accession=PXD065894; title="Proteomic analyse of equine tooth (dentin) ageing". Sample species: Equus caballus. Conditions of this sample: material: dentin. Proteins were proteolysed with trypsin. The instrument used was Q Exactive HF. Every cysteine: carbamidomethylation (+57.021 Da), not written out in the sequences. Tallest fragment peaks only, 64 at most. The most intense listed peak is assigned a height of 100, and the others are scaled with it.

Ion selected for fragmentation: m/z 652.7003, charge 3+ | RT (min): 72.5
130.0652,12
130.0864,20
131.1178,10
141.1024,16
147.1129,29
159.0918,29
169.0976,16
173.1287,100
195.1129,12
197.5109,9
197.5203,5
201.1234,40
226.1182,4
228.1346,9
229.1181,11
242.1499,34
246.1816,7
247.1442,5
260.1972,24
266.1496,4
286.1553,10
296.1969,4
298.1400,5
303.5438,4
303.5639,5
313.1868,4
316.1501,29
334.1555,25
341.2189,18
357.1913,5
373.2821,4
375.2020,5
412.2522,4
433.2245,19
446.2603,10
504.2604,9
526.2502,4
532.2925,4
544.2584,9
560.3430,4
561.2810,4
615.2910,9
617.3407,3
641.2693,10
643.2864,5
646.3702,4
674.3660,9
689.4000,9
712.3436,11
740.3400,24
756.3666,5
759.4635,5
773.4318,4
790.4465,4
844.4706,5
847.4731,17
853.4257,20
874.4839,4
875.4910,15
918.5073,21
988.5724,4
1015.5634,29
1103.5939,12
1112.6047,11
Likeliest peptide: IQVFWVAPPAGTGCVILK
Conf.: 0.99
Molecular formula: C93H146N22O22S
Monoisotopic mass: 1955.0703 Da
Precursor error: +4.5 ppm
Matched intensity: 40%
Backbone bonds with an ion: 13 of 17
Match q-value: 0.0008
Protein match: Spondin-1 (SPON1, F6TRQ6)
Protein positions: 160-177
Species: Equus caballus
Precursor neutral mass: 1955.079 Da
Residues the ladder does not order: I1-Q2, F4-W5, G13-V15
Explained peaks:
130.0864: y1-NH3
147.1129: y1
159.0918: imm(W)
226.1182: internal-PAG
242.1499: b2
260.1972: y2
266.1496: internal-APP
341.2189: b3
357.1913: internal-WVA
373.2821: y3
375.2020: internal-QVF
433.2245: internal-VFW
504.2604: internal-FWVA
532.2925: internal-VFWV
561.2810: internal-QVFW
646.3702: a5
674.3660: b5
689.4000: y6
773.4318: b6
790.4465: y7
844.4706: b7
847.4731: y8
918.5073: y9
1015.5634: y10
1112.6047: y11
Probably co-isolated: SLDLDSIIAEVK (2+, m/z 651.86): b2 201.1234, y2 246.1816, b3 316.1501, y4 446.2603, b5 544.2584, y7 759.4635, y8 874.4839